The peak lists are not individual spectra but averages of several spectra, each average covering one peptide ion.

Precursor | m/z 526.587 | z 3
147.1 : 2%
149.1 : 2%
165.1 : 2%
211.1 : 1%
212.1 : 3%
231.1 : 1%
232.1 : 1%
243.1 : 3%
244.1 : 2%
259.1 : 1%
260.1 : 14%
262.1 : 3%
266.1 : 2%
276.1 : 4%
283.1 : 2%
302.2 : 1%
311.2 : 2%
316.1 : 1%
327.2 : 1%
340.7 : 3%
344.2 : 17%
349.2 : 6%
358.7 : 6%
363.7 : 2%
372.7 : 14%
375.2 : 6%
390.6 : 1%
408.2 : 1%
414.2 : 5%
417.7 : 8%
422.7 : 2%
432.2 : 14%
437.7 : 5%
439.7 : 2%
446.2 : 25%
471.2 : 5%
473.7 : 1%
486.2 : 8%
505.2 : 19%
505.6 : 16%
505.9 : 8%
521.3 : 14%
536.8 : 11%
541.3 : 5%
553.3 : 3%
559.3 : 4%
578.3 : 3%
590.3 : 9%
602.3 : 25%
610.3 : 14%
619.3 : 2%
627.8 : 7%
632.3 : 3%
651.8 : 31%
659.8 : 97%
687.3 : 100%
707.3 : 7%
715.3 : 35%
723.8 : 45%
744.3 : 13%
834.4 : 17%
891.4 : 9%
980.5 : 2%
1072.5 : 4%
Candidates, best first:
* MQVM(+15.99)THFPGAISDK [80%]
* M(+15.99)QVMTHFPGAISDK [15%]
These differ only in where the modification sits.
Source protein: D-beta-hydroxybutyrate dehydrogenase, mitochondrial (Bdh1, P29147); Protein's organism: Rattus norvegicus
Peak assignments under the best match: 147.1: y1, 243.1: b2-NH3, 260.1: b2, 262.1: y2, 344.2: y7^2, 349.2: y3, 372.7: b6^2, 417.7: y8^2, 446.2: b7^2, 536.8: y10^2, 590.3: y6, 610.3: y11^2, 659.8: y12^2, 687.3: y7, 707.3: b13-H2O^2, 715.3: y13-H2O^2 or y13-NH3^2, 723.8: y13^2, 744.3: b6, 834.4: y8, 891.4: b7, 1072.5: y10

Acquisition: Material from Rattus norvegicus was analysed. The spectra were recorded with CID fragmentation. Fragments were measured at unit resolution, so match them within 0.5 m/z.